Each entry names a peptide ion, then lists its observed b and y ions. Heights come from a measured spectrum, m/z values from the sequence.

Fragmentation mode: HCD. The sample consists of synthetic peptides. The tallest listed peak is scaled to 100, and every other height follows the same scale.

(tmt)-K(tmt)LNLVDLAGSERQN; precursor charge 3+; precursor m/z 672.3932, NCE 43
133.061 3 y1
261.119 3 y2
294.218 19 b1^2
350.760 15 b2^2
407.781 100 b3^2
417.220 7 y3
464.323 28 b4^2
513.857 12 b5^2
546.263 1 y4
571.371 81 b6^2
587.428 8 b1
601.312 2 y11^2
627.913 11 b7^2
633.295 2 y5
663.431 5 b8^2
690.317 8 y6
691.942 4 b9^2
700.512 2 b2
735.458 1 b10^2
761.354 10 y7
799.980 1 b11^2
814.555 7 b3
874.438 13 y8
927.639 2 b4
989.465 7 y9
1088.533 3 y10
1141.734 3 b6
1201.617 2 y11
1315.660 1 y12
1428.744 1 y13

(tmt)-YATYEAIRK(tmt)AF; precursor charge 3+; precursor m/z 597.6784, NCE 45
237.123 20 y2
393.234 100 b1
432.287 4 y5^2
464.271 81 b2
467.805 28 y6^2
532.327 8 y7^2
565.318 100 b3
613.858 10 y8^2
699.901 33 y10^2
728.382 34 b4
750.482 14 y4
857.424 55 b5
863.566 8 y5
928.461 33 b6
934.604 16 y6
1041.545 12 b7
1063.646 12 y7
1226.709 13 y8
1327.757 8 y9
1398.794 8 y10

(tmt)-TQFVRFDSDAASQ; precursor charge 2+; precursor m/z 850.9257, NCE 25
147.076 13 y1
234.108 21 y2
305.146 4 y3
331.218 8 b1
376.183 2 y4
459.276 5 b2
504.795 2 b6^2
562.309 62 b7^2
578.242 4 y6
605.825 4 b8^2
606.345 4 b3
663.338 100 b9^2
698.857 15 b10^2
705.413 5 b4
734.375 35 b11^2
777.891 42 b12^2
861.514 2 b5
996.438 1 y9
1095.506 1 y10
1123.610 4 b7
1242.575 2 y11
1370.634 2 y12
1396.706 2 b10
1467.743 5 b11
1554.775 2 b12

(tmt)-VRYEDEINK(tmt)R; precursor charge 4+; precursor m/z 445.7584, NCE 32
175.119 35 y1
243.174 22 b2^2
266.692 13 y2^2
323.714 9 y3^2
329.239 13 b1
380.256 65 y4^2
389.226 17 b4^2
444.777 83 y5^2
446.740 100 b5^2
502.290 70 y6^2
511.261 91 b6^2
535.972 61 b9^3
566.812 26 y7^2
567.803 22 b7^2
624.825 13 b8^2
648.343 22 y8^2

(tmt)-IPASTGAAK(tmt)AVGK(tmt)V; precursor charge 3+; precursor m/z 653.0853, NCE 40
343.254 81 b1
440.307 2 b2
475.344 3 y2
511.344 3 b3
530.368 6 y6^2
532.366 18 y3
565.887 4 y7^2
598.376 3 b4
601.405 4 y8^2
628.392 7 b9^2
629.916 8 y9^2
631.434 12 y4
663.911 4 b10^2
680.440 7 y10^2
699.424 2 b5
702.471 14 y5
713.445 3 b11^2
723.956 12 y11^2
756.445 2 b6
759.474 12 y12^2
808.001 100 y13^2
827.482 2 b7
1059.729 2 y6
1130.766 2 y7
1258.825 3 y9

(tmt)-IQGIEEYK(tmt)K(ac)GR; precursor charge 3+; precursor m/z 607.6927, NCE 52
175.119 71 y1
232.140 35 y2
343.254 100 b1
380.256 2 y4^2
402.246 26 y3
461.787 3 y5^2
471.313 70 b2
526.309 2 y6^2
528.334 93 b3
641.418 22 b4
675.883 1 y9^2
759.504 2 y4
770.461 18 b5
899.504 9 b6
922.567 4 y5
1051.610 2 y6
1062.567 2 b7
1180.652 3 y7
1350.758 3 y9

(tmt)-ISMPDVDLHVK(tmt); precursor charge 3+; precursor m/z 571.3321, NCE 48
306.705 21 y3^2
343.254 42 b1
376.276 100 y1
430.286 76 b2
475.344 93 y2
561.327 51 b3
612.403 15 y3
658.380 2 b4
725.487 4 y4
773.406 49 b5
840.514 2 y5
872.475 3 b6
987.502 20 b7

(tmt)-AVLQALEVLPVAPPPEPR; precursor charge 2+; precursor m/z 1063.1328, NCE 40
175.119 13 y1
272.172 90 y2
301.207 100 b1
400.276 100 b2
498.267 6 y4
513.360 61 b3
595.320 17 y5
641.418 73 b4
692.373 67 y6
712.456 61 b5
763.410 16 y7
825.540 36 b6
862.478 3 y8
954.582 77 b7
959.531 59 y9
1053.651 41 b8
1072.615 24 y10
1166.735 22 b9
1171.683 25 y11
1300.726 23 y12
1362.856 1 b11
1413.810 24 y13
1433.893 1 b12
1484.847 29 y14
1612.906 18 y15
1725.990 22 y16
1825.058 8 y17
1951.147 2 b17

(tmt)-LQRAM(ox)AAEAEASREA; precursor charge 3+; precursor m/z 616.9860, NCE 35
219.098 8 y2
314.211 44 b3^2
343.254 20 b1
349.729 15 b4^2
375.199 9 y3
423.247 14 b5^2
458.765 8 b6^2
462.231 23 y4
471.313 17 b2
494.284 12 b7^2
533.268 98 y5
558.805 39 b8^2
594.324 33 b9^2
658.845 91 b10^2
694.364 42 b11^2
733.348 100 y7
737.880 18 b12^2
815.930 67 b13^2
862.390 65 y8
933.427 41 y9
1004.464 30 y10

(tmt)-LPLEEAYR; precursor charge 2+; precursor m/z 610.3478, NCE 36
175.119 20 y1
338.182 2 y2
343.254 45 b1
409.219 16 y3
439.224 1 y7^2
440.307 1 b2
538.262 14 y4
553.391 7 b3
667.305 6 y5
682.434 17 b4
780.389 5 y6
811.476 24 b5
877.441 100 y7
882.513 18 b6

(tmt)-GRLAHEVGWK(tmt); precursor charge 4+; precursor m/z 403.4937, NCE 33
255.496 8 b5^3
298.510 10 b6^3
314.211 2 b4^2
331.533 5 b7^3
376.276 88 y1
382.740 84 b5^2
447.261 100 b6^2
496.796 14 b7^2
525.306 38 b8^2
562.355 20 y2
619.377 40 y3
627.414 4 b4

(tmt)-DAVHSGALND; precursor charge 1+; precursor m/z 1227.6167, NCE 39
248.088 3 y2
345.197 47 b1
361.172 1 y3
416.234 100 b2
515.303 90 b3
652.362 29 b4
713.321 6 y7
739.394 11 b5
796.415 15 b6
867.452 13 b7
980.536 1 b8
1094.579 2 b9